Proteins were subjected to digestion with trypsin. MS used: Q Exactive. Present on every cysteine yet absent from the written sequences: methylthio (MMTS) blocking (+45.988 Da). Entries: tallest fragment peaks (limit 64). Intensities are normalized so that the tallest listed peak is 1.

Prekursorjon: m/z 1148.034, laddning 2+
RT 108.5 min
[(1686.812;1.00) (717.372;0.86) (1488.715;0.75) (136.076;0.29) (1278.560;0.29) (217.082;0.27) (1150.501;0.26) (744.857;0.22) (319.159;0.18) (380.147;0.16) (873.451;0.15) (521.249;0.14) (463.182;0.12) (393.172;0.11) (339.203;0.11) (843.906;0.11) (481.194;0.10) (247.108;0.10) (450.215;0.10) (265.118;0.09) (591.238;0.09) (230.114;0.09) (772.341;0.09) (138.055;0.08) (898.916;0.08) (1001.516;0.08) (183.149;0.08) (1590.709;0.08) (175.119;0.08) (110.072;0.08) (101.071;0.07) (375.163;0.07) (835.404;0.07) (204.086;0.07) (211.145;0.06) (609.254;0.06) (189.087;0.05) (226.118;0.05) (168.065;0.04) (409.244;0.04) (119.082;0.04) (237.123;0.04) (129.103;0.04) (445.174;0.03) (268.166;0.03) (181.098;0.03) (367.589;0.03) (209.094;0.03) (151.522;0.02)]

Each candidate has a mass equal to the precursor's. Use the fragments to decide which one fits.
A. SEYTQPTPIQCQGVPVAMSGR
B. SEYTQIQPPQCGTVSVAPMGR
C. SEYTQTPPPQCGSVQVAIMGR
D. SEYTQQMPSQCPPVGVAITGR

SEYTQPTPIQCQGVPVAMSGR, listed as A.

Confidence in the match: 99%
Explained peaks: 175.119 -> y1 | 450.215 -> y4 | 521.249 -> y5 | 717.372 -> y7 | 873.451 -> y9 | 1001.516 -> y10 | 1150.501 -> y11 | 1278.560 -> y12 | 1488.715 -> y14 | 744.857 -> y14²⁺ | 1686.812 -> y16 | 843.906 -> y16²⁺ | 217.082 -> b2 | 380.147 -> b3 | 481.194 -> b4 | 609.254 -> b5 | 835.404 -> y16-NH3²⁺ | 898.916 -> y17-H2O²⁺ | 463.182 -> b4-H2O | 591.238 -> b5-H2O | 189.087 -> a2 | 183.149 -> internal PI-CO | 211.145 -> internal PI | 226.118 -> internal QP | 230.114 -> internal TQ | 237.123 -> internal YT-CO | 247.108 -> internal YT-H2O | 265.118 -> internal YT | 268.166 -> internal PVA | 339.203 -> internal PIQ | 409.244 -> internal PTPI | 101.071 -> immonium Q | 136.076 -> immonium Y